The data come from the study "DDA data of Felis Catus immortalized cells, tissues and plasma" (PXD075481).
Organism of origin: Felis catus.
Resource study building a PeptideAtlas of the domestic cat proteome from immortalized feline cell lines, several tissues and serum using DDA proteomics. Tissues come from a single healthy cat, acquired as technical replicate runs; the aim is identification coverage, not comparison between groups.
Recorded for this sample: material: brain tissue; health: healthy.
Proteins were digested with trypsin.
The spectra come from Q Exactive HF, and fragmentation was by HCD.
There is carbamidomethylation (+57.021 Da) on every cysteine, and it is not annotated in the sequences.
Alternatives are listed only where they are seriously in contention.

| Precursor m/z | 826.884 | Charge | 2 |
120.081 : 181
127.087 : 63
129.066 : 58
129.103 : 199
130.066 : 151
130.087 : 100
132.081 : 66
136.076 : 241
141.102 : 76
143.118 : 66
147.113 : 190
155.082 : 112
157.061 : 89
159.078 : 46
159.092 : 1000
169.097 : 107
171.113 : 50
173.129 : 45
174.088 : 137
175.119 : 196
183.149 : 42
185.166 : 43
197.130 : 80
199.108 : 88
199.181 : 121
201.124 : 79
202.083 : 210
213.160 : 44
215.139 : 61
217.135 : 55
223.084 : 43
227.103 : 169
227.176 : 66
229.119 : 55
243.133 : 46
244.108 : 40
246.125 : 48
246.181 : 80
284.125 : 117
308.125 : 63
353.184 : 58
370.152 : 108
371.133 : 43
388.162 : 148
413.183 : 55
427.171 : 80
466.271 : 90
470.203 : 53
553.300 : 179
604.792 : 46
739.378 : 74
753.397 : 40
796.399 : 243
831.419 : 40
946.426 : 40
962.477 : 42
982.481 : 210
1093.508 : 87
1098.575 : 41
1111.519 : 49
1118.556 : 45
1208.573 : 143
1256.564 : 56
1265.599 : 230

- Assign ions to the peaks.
  147.113 → y1 +K
246.181 → y2 +V
466.271 → y4 +GY
553.300 → y5 +S
739.378 → y6 +W
796.399 → y7 +G
982.481 → y8 +W
1111.519 → y9 +E
1208.573 → y10 +P
604.792 → y10^2
1265.599 → y11 +G
202.083 → b2 +NS
388.162 → b3 +W
129.103 → y1-H2O
130.087 → y1-NH3
1093.508 → y9-H2O
370.152 → b3-H2O
371.133 → b3-NH3
427.171 → b4-H2O
174.088 → a2
127.087 → GP-CO internal
155.082 → GP internal
199.108 → PE-CO internal
227.103 → PE internal
244.108 → WG internal
284.125 → GPE internal
308.125 → SGY internal
413.183 → PEW internal
470.203 → WGPE internal
136.076 → immonium Y
159.092 → immonium W

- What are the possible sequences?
  NSWGPEWGWSGYVK
Conf.: 0.99

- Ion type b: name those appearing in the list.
  b2 and b3.

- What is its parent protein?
  Cathepsin L1 (LOC101086605, A0ABI7WP54), residues 300 to 313.

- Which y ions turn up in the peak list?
  y1, y2, y4, y5, y6, y7, y8, y9, y10 and y11.